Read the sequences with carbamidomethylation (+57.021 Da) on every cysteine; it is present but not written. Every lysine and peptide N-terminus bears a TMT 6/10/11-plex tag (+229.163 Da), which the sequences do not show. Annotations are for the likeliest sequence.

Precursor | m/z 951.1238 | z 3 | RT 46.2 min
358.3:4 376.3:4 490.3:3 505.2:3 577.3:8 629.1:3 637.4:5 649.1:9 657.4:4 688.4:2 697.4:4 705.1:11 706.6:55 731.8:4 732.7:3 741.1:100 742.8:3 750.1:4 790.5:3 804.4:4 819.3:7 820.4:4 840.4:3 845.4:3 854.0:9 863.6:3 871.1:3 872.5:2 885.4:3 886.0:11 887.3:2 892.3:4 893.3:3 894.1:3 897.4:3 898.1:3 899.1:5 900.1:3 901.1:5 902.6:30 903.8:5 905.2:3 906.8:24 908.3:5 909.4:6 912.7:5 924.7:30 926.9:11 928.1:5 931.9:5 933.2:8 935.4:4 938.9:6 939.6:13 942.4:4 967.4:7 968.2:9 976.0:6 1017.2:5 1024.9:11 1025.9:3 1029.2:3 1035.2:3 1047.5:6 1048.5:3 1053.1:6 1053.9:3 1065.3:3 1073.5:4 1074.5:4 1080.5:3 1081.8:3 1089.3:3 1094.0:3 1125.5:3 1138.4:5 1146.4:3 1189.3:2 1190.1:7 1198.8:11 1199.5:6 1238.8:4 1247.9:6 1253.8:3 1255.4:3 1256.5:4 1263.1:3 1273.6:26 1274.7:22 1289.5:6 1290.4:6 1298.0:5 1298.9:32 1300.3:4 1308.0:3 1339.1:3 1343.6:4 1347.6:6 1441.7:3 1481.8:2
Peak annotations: 376.3 = y1; 490.3 = y2; 505.2 = b2; 577.3 = y3; 649.1 = b9²⁺; 705.1 = y4; 706.6 = b10²⁺; 741.1 = b11-H3PO4²⁺; 804.4 = y5; 819.3 = b5; 820.4 = b5 M+1; 854.0 = b13-H3PO4²⁺; 902.6 = b13²⁺; 924.7 = y14-H3PO4²⁺; 968.2 = y15-H3PO4²⁺; 1047.5 = y7; 1048.5 = y7 M+1; 1198.8 = y19-H3PO4²⁺; 1273.6 = y9; 1274.7 = y9 M+1
Peptide matches: {"QFSNISFSRDS(+79.97)PEENVQSNK": 0.90, "QFSNISFS(+79.97)RDSPEENVQSNK": 0.05}
The site of the modification is ambiguous.
Elemental formula: C113[13C]8H190N31[15N]2O44P | Calculated monoisotopic mass: 2850.3591 Da | Error: -3.3 ppm | Protein's organism: Homo sapiens | Precursor neutral mass: 2850.350 Da | Stretches of unproven order: Q1-F2, S3-I5, S6-R9, P12-E13, E14-N15

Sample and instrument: This one is from Homo sapiens. Recorded for this sample: strain: HEK293T; material: cells; extract: phosphopeptide enrichment (Fe-NTA); fraction: 6. Proteins were cut into peptides with trypsin. Instrument: Orbitrap Fusion Lumos (fragmentation by CID). Expect fragment mass errors of up to 0.5 m/z.